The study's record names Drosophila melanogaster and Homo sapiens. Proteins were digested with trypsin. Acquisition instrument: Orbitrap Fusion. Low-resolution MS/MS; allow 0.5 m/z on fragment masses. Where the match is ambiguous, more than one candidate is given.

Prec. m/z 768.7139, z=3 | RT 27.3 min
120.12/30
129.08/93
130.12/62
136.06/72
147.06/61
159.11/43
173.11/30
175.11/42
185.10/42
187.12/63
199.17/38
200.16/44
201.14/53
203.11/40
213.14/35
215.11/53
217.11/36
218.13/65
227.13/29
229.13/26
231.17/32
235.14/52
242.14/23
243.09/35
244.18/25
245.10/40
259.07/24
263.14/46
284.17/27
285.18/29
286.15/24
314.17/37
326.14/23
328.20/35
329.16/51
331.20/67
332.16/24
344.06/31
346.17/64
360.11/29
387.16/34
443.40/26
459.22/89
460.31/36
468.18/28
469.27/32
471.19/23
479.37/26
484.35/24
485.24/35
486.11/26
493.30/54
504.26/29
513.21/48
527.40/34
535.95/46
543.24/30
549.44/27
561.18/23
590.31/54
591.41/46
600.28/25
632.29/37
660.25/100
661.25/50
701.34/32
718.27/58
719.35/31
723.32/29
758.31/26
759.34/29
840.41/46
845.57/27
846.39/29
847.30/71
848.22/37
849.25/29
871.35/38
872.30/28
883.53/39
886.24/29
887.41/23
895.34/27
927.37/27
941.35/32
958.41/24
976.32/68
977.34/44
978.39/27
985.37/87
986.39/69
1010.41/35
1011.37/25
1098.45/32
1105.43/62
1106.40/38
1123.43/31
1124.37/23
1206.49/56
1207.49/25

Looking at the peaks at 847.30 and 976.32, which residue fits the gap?
Observed 129.02, residue mass 129.04, matched to glutamate (E).

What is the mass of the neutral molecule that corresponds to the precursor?
Multiplying (m/z − 1.00728) by 3 gives a neutral mass of 2303.120 Da.

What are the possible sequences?
VYIHFPNNLTEEEQMLQAK - confident

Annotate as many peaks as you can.
120.12 [Imm-F] | 136.06 [Imm-Y] | 147.06 [y1] | 218.13 [y2] | 235.14 [a2] | 263.14 [b2] | 346.17 [y3] | 459.22 [y4] | 460.31 [y4 isotope] | 493.30 [b8^2+] | 513.21 [b4] | 590.31 [y5] | 600.28 [b10^2+] | 660.25 [b5 or y11^2+] | 718.27 [y6] | 719.35 [y6 isotope] | 847.30 [y7] | 848.22 [y7 isotope] | 871.35 [b7] | 958.41 [y8-18] | 976.32 [y8] | 977.34 [y8 isotope] | 985.37 [b8] | 986.39 [b8 isotope] | 1098.45 [b9] | 1105.43 [y9] | 1106.40 [y9 isotope] | 1206.49 [y10] | 1207.49 [y10 isotope]

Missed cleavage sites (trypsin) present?
None present.

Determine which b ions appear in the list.
b2, b4, b7, b8, b9 and b10.

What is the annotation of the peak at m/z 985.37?
The ion at m/z 985.37 is b8, corresponding to the first 8 residues (VYIHFPNN), charge 1+.